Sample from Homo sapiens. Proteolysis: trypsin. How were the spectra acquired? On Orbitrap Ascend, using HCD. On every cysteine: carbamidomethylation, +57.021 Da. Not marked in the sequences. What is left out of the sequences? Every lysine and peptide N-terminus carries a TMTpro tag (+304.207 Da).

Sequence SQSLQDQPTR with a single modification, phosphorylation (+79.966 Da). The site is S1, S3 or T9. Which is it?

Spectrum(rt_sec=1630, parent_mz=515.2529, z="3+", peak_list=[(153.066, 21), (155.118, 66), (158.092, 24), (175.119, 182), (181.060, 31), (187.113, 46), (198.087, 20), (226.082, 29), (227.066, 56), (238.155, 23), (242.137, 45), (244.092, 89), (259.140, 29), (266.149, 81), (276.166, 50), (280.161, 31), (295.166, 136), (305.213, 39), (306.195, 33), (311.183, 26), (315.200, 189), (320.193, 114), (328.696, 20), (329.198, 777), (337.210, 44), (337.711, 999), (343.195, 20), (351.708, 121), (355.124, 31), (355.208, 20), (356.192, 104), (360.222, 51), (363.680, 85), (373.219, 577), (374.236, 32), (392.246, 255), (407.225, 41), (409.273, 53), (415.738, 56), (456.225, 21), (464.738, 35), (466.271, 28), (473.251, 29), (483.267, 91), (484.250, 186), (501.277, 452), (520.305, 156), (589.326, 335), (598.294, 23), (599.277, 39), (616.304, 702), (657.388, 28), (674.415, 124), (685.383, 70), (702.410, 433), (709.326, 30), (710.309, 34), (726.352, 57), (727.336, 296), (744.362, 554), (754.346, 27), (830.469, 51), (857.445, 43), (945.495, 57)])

Assigned site S3: SQS[Phospho]LQDQPTR. Ion(s) b1 at 392.246 and b2 at 520.305: match for S3, no match for S1. When tested against y3 at 373.219, y5 at 616.304 and y6 at 744.362, the placement at S3 holds and the placement at T9 does not.

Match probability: 99%
Explained peaks:
175.119 → y1
276.166 → y2
373.219 → y3
187.113 → y3^2
501.277 → y4
616.304 → y5
744.362 → y6
857.445 → y7
392.246 → b1
520.305 → b2
158.092 → y1-NH3
259.140 → y2-NH3
355.208 → y3-H2O
356.192 → y3-NH3
483.267 → y4-H2O
484.250 → y4-NH3
242.137 → y4-H2O^2
598.294 → y5-H2O
599.277 → y5-NH3
726.352 → y6-H2O
727.336 → y6-NH3
363.680 → y6-H2O^2
589.326 → b3-H3PO4
702.410 → b4-H3PO4
830.469 → b5-H3PO4
945.495 → b6-H3PO4
244.092 → QD internal
305.213 → cleaved tag